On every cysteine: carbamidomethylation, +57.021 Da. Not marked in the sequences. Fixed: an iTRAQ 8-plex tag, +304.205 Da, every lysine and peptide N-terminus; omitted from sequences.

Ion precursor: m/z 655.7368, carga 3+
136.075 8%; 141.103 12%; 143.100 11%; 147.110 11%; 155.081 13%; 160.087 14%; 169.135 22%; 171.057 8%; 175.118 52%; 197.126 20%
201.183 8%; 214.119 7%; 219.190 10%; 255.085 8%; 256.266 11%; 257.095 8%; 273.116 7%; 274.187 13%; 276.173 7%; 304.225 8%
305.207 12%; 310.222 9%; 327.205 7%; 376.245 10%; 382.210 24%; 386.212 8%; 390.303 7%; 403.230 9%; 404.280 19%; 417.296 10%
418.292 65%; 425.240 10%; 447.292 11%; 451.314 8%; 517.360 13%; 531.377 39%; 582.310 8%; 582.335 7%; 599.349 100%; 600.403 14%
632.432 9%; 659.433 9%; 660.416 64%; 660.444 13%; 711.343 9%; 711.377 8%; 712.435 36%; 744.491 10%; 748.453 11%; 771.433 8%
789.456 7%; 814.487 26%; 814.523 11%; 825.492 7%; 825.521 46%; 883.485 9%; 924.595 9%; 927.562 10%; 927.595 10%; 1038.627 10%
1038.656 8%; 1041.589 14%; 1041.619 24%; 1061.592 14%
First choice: ILEPGLNVLIPVLDR (almost certain)
Chemical formula: C84[13C]7H157N22[15N]O24
Mass error: -4.6 ppm
Explained intensity: 60%
Cleavages seen: 11 of 14
Protein match: Stomatin-like protein 2, mitochondrial (Stoml2, Q99JB2)
Protein's organism: Mus musculus
Observed mass: 1964.189 Da
Residues the ladder does not order: P4-G5, P11-V12, L13-D14
Peak annotations:
mz,ion
155.081,PG internal
169.135,PV-CO internal
175.118,y1
197.126,PV internal
214.119,NV internal
273.116,y2-NH3
382.210,PGLN internal
390.303,a1
403.230,y3
418.292,b1
425.240,PVLD internal
531.377,b2
582.335,y5-NH3
599.349,y5
632.432,a3
660.416,b3
712.435,y6
814.487,b5
825.521,y7
924.595,y8
927.595,b6
1038.627,y9
1041.619,b7

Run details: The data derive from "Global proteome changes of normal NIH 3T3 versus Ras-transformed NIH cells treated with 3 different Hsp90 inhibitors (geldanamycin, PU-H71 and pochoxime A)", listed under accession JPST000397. The sample derives from Mus musculus. Sample details: material: cultured fibroblast cells; time: 24 h treatment; medium: DMEM with 10% fetal bovine serum; mixed in run: normal NIH-3T3 and Ras-transformed NIH-3T3 cells treated with vehicle (DMSO), geldanamycin, PU-H71 or pochoxime A. The protease here was trypsin. Recorded on TripleTOF 5600.